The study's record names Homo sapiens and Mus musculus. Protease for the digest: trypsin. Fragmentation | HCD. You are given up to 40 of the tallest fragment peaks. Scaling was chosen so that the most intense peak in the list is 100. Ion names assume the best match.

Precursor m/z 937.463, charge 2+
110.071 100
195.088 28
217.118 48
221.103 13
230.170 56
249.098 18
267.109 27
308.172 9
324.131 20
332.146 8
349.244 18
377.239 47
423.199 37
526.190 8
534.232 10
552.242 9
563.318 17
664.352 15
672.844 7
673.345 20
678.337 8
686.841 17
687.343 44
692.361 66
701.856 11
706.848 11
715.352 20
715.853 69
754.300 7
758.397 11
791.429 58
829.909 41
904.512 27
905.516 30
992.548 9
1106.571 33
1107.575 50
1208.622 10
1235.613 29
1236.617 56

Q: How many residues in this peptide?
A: It has 14 residues.

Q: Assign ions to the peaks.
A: y2 (217.12), y3 (332.15), b1 (377.24), b2 (563.32), b3 (692.36), b4 (791.43), b5 (904.51), b7 (1106.57), b8 (1235.61), b9++ (686.84), b10++ (715.35), a1 (349.24), int HG (195.09), int EH-H2O (249.10), int EH (267.11), int HGI (308.17), int EHG (324.13), int HGID (423.20), H immonium (110.07), intact tag (230.17), b5 M+1 (905.52)

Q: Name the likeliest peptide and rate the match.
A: [TMT6plex]-FWEVISDEHGIDPT, probability 99%

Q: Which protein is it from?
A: Tubulin beta-4A chain (TUBB4A, P04350, Homo sapiens), residues 20 to 33; the same sequence is also encoded elsewhere (other genes: 4).

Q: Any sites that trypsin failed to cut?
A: No, none.

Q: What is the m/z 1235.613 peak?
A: m/z 1235.613 = b8; the first 8 residues (FWEVISDE), charge 1+.

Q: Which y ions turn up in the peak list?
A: y2 and y3.